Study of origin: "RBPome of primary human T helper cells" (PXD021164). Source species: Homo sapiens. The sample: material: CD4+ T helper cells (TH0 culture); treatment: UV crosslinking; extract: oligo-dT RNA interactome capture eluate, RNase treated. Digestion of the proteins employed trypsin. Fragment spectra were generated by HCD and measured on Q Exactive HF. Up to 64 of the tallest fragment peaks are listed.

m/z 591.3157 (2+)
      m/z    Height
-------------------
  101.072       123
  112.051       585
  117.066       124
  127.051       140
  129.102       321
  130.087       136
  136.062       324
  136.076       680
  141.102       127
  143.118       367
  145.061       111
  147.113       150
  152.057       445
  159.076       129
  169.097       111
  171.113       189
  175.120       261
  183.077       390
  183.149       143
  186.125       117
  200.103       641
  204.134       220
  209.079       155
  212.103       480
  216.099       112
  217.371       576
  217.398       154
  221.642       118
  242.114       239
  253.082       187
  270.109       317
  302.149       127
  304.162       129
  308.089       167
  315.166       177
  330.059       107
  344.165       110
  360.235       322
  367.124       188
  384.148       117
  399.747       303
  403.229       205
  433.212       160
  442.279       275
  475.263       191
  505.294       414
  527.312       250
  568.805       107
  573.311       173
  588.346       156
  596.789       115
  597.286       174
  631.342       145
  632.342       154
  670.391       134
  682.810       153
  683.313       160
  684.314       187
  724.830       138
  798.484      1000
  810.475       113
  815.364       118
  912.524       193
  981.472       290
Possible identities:
1. D[Carbamidomethyl]PNPIIDGRK [likely]
2. [Carbamidomethyl]-DPNPIIDGRK [unlikely]
Observed mass: 1180.617 Da
Marked peaks under the best match:
- 129.102: y1-H2O
- 130.087: y1-NH3
- 145.061: a1
- 147.113: y1
- 242.114: a2
- 270.109: b2
- 360.235: y3
- 367.124: b3-NH3
- 384.148: b3
- 399.747: y7 2+
- 475.263: y4
- 505.294: y9 2+
- 588.346: y5
- 798.484: y7
- 912.524: y8